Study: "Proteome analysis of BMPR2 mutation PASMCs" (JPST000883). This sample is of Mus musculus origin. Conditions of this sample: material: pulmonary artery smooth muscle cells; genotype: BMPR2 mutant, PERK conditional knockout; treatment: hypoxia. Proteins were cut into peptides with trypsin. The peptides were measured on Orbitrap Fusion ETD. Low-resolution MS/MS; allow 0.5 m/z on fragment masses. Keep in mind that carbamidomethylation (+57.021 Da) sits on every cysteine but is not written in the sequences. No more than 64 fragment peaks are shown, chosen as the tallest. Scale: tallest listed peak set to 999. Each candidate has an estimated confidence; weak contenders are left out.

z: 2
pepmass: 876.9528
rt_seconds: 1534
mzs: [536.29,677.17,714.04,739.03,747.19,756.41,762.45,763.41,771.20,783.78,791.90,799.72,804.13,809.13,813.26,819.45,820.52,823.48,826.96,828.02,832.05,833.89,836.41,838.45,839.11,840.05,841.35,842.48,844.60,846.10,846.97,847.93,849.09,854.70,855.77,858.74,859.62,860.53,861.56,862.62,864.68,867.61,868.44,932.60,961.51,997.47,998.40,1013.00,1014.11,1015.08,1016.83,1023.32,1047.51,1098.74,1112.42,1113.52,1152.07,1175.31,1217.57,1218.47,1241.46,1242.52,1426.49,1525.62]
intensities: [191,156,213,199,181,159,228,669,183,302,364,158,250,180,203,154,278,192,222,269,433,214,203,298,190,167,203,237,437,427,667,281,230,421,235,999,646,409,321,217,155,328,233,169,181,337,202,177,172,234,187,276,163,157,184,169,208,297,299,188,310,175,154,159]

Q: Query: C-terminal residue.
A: K = lysine.

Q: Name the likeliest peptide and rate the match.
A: VKVGKEDSSSAEFLEK
Conf.: confident
Next best: none in contention

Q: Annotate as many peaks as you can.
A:
mz,ion
536.29,y4
823.48,y7
997.47,y9
1112.42,y10
1241.46,y11
1426.49,y13
714.04,y13++
1525.62,y14
763.41,y14++
756.41,b7
1217.57,b12
867.61,parent-H2O++
998.40,y9 isotope
1218.47,b12 isotope
1242.52,y11 isotope

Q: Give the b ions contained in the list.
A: b7 and b12.

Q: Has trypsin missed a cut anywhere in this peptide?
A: 2 skipped, after K2 and K5.